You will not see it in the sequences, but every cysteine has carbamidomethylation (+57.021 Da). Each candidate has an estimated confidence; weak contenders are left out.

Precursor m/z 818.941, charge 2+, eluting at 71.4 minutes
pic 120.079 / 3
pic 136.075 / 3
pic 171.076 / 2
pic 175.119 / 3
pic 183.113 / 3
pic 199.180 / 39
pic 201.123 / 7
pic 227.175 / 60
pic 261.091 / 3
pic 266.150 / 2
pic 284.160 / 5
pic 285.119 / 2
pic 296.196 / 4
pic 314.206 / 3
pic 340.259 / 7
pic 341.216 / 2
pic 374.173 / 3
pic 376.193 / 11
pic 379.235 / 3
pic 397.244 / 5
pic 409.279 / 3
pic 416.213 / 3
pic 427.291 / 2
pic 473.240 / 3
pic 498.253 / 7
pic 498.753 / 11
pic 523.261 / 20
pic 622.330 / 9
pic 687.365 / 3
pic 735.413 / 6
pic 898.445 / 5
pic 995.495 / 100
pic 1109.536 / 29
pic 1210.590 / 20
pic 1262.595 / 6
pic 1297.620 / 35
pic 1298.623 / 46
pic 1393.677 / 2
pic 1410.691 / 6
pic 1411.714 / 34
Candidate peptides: {"ILISTNPM[+31.9898]LVFGGSR": "high"}
PTMs: dioxidation on M8 | Formula: C72H121N19O22S | Theoretical neutral mass: 1635.8654 Da | Explained intensity: 85% | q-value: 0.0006 | From protein: UNC-45/Cro1/She4 central domain-containing protein (SMACR_08804, A0A8S8ZGG1) | Location: 476-490 | Species: Sordaria macrospora | Neutral mass: 1635.867 Da
What each peak is: y1 at 175.119, y4 at 376.193, y5 at 523.261, y6 at 622.330, y7 at 735.413, y8 at 898.445, y9 at 995.495, y9^2+ at 498.253, y10 at 1109.536, y11 at 1210.590, y12 at 1297.620, y13 at 1410.691, b2 at 227.175, b3 at 340.259, b4 at 427.291, y13-NH3 at 1393.677, b4-H2O at 409.279, a2 at 199.180, internal IS-H2O at 183.113, internal IS at 201.123, internal PM[+31.9898] at 261.091, internal LIS-H2O at 296.196, internal LIS at 314.206, internal PM[+31.9898]L at 374.173, internal ISTN at 416.213, internal PM[+31.9898]LV at 473.240, immonium F at 120.079, y12 isotope at 1298.623

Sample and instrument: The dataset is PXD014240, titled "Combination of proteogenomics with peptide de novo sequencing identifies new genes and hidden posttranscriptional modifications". Species of origin: Sordaria macrospora. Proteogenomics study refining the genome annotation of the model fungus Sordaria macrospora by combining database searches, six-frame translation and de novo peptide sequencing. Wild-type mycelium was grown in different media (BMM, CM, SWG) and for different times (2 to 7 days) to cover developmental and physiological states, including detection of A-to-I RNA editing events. Sample details: strain: R19027 (wild type); genotype: wild type; genome: PRJNA391581; material: mycelium; time: 7 days; medium: BMM liquid medium; method: trypsin digestion, pH 8. Protein cleavage by trypsin.